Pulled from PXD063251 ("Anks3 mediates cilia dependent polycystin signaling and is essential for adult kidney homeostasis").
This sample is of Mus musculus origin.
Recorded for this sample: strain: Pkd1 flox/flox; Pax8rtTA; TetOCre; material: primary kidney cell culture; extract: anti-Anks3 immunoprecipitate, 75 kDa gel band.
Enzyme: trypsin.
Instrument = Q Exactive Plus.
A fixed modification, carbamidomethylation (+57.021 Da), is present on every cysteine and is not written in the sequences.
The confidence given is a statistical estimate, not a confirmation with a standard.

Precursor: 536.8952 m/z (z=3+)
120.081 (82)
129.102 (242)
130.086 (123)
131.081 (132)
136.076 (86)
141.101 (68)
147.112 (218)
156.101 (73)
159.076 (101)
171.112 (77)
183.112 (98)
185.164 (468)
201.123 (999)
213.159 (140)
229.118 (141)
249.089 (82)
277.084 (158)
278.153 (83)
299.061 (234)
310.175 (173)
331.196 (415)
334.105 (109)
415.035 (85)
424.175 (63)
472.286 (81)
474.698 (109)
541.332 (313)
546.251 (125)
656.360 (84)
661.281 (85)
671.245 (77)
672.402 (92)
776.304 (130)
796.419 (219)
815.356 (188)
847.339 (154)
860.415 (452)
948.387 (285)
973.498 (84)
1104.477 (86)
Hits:
  DIM(+15.99)EGVTADDHMMK	secure
PTMs: oxidation on M3
Elemental formula: C64H105N17O25S3
Error: +0.5 ppm
Matched intensity: 45%
Bonds covered: 9 of 13
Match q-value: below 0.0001
Measured neutral mass: 1607.664 Da
Stretches of unproven order: D1-I2, M3-E4, G5-V6, H11-M12
Marked peaks: y1-H2O (129.102), y1-NH3 (130.086), y1 (147.112), a2 (201.123), b2 (229.118), y2 (278.153), int M(+15.99)EG (334.105), y7++ (424.175), y8++ (474.698), y4 (546.251), b6 (661.281), y6 (776.304), b8-H2O (815.356), y7 (847.339), b9 (948.387), y10 (1104.477)